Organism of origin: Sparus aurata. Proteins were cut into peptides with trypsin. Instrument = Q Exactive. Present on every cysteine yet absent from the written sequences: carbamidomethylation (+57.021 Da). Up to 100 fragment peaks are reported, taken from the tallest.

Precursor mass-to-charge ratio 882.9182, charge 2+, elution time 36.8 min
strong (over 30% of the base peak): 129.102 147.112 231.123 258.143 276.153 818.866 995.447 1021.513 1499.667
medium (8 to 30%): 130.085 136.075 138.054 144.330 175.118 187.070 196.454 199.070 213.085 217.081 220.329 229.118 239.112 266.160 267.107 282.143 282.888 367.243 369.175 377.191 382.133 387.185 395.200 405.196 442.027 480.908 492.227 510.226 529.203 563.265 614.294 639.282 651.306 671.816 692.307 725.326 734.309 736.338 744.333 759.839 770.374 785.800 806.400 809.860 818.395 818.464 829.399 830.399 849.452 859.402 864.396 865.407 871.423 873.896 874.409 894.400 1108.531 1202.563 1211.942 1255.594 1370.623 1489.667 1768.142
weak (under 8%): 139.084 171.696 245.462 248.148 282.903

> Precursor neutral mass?
Applying (m/z − 1.00728) × 2 yields 1763.822 Da.

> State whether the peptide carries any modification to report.
None to report.

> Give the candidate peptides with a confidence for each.
KHEDFLTTTEASEEK
Posterior probability: 0.99

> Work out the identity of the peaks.
m/z 147.112: y1+
m/z 276.153: y2+
m/z 405.196: y3+
m/z 492.227: y4+
m/z 563.265: y5+
m/z 692.307: y6+
m/z 894.400: y8+
m/z 995.447: y9+
m/z 1108.531: y10+
m/z 1255.594: y11+
m/z 1370.623: y12+
m/z 1499.667: y13+
m/z 818.866: y14++
m/z 266.160: b2+
m/z 395.200: b3+
m/z 510.226: b4+
m/z 770.374: b6+
m/z 871.423: b7+
m/z 1202.563: b10+
m/z 1489.667: b13+
m/z 809.860: b14++
m/z 129.102: y1-H2O+
m/z 130.085: y1-NH3+
m/z 258.143: y2-H2O+
m/z 387.185: y3-H2O+
m/z 248.148: b2-H2O+
m/z 377.191: b3-H2O+
m/z 639.282: b5-H2O+
m/z 671.816: b12-H2O++
m/z 736.338: b13-H2O++
m/z 199.070: int(SE-H2O)
m/z 217.081: int(SE)
m/z 239.112: int(HE-CO)
m/z 267.107: int(HE)
m/z 382.133: int(HED)
m/z 529.203: int(HEDF)

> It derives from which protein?
Spectrin beta chain (SPTBN2, A0A671YL46), residues 1213 to 1227.